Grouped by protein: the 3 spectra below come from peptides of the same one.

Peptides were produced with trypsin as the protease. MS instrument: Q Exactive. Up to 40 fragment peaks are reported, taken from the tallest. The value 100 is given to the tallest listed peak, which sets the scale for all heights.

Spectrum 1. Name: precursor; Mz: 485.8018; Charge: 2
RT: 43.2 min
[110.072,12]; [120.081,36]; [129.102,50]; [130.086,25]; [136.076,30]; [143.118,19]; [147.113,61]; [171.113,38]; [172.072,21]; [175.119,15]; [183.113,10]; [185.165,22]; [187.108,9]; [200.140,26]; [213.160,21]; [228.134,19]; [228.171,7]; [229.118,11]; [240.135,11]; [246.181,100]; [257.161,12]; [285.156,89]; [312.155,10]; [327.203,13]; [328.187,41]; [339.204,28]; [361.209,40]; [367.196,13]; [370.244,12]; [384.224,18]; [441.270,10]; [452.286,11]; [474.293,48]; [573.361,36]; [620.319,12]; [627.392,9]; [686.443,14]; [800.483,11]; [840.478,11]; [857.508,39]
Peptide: LGNLVIDVK
Probability correct: 99%
Lower-ranked matches: none
Fragment ions:
[110.072,12] <unknown>; [120.081,36] <unknown>; [129.102,50] <y1-H2O>; [130.086,25] <y1-NH3>; [136.076,30] <unknown>; [143.118,19] <a2>; [147.113,61] <y1>; [171.113,38] <b2>; [172.072,21] <int(GN)>; [175.119,15] <unknown>; [183.113,10] <unknown>; [185.165,22] <int(LV-CO)>; [187.108,9] <unknown>; [200.140,26] <int(NL-CO)>; [213.160,21] <int(LV)>; [228.134,19] <int(NL)>; [228.171,7] <y2-H2O>; [229.118,11] <int(ID)>; [240.135,11] <unknown>; [246.181,100] <y2>; [257.161,12] <a3>; [285.156,89] <b3>; [312.155,10] <unknown>; [327.203,13] <int(NLV)>; [328.187,41] <int(VID)>; [339.204,28] <unknown>; [361.209,40] <y3>; [367.196,13] <unknown>; [370.244,12] <unknown>; [384.224,18] <int(GNLV)>; [441.270,10] <int(LVID)>; [452.286,11] <unknown>; [474.293,48] <y4>; [573.361,36] <y5>; [620.319,12] <unknown>; [627.392,9] <unknown>; [686.443,14] <y6>; [800.483,11] <y7>; [840.478,11] <y8-NH3>; [857.508,39] <y8>

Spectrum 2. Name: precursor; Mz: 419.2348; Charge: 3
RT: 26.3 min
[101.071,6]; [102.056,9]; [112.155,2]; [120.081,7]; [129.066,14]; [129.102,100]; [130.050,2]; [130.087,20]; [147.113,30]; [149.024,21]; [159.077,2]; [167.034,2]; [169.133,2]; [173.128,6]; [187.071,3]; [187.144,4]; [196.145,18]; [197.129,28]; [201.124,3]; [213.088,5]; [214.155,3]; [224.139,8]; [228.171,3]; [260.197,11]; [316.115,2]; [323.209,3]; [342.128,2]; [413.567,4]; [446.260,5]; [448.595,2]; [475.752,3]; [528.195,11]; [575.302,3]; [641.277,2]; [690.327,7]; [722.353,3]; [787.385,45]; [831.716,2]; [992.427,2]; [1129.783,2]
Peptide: QIVKPDEGEIK
Probability correct: 99%
Lower-ranked matches: none
Fragment ions:
[101.071,6] <a1>; [102.056,9] <imm. E>; [112.155,2] <unknown>; [120.081,7] <unknown>; [129.066,14] <unknown>; [129.102,100] <y1-H2O>; [130.050,2] <unknown>; [130.087,20] <y1-NH3>; [147.113,30] <y1>; [149.024,21] <unknown>; [159.077,2] <unknown>; [167.034,2] <unknown>; [169.133,2] <unknown>; [173.128,6] <unknown>; [187.071,3] <unknown>; [187.144,4] <unknown>; [196.145,18] <unknown>; [197.129,28] <unknown>; [201.124,3] <unknown>; [213.088,5] <unknown>; [214.155,3] <a2>; [224.139,8] <b2-H2O>; [228.171,3] <unknown>; [260.197,11] <y2>; [316.115,2] <int(EGE)>; [323.209,3] <b3-H2O>; [342.128,2] <int(PDE)>; [413.567,4] <unknown>; [446.260,5] <y4>; [448.595,2] <unknown>; [475.752,3] <unknown>; [528.195,11] <int(PDEGE)>; [575.302,3] <y5>; [641.277,2] <int(PDEGEI)>; [690.327,7] <y6>; [722.353,3] <unknown>; [787.385,45] <y7>; [831.716,2] <unknown>; [992.427,2] <unknown>; [1129.783,2] <unknown>

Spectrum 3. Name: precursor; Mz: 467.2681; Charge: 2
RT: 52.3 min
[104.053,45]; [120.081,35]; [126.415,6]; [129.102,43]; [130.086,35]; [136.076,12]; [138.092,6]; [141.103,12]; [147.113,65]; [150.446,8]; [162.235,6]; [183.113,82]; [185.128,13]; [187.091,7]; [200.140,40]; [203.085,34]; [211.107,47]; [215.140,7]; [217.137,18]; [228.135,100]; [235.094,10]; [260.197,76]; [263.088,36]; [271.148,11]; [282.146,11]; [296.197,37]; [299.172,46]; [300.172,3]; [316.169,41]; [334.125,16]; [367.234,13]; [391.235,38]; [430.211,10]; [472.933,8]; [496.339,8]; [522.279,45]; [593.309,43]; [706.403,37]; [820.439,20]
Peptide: LNLAMMLK
Probability correct: 99%
Lower-ranked matches: none
Fragment ions:
[104.053,45] <imm. M>; [120.081,35] <unknown>; [126.415,6] <unknown>; [129.102,43] <y1-H2O>; [130.086,35] <y1-NH3>; [136.076,12] <unknown>; [138.092,6] <unknown>; [141.103,12] <unknown>; [147.113,65] <y1>; [150.446,8] <unknown>; [162.235,6] <unknown>; [183.113,82] <unknown>; [185.128,13] <int(LA)>; [187.091,7] <unknown>; [200.140,40] <a2>; [203.085,34] <int(AM)>; [211.107,47] <b2-NH3>; [215.140,7] <unknown>; [217.137,18] <unknown>; [228.135,100] <b2>; [235.094,10] <int(MM-CO)>; [260.197,76] <y2>; [263.088,36] <int(MM)>; [271.148,11] <unknown>; [282.146,11] <unknown>; [296.197,37] <unknown>; [299.172,46] <int(NLA)>; [300.172,3] <unknown>; [316.169,41] <int(LAM)>; [334.125,16] <int(AMM)>; [367.234,13] <unknown>; [391.235,38] <y3>; [430.211,10] <int(NLAM)>; [472.933,8] <unknown>; [496.339,8] <unknown>; [522.279,45] <y4>; [593.309,43] <y5>; [706.403,37] <y6>; [820.439,20] <y7>

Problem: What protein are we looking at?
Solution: Energy-dependent translational throttle protein EttA (ettA, S5ZVB3, Treponema pedis).

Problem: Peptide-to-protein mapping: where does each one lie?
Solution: LGNLVIDVK (324-332), QIVKPDEGEIK (391-401), LNLAMMLK (480-487).

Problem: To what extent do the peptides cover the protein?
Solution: The coverage comes to 28 of 582 residues, or 5%.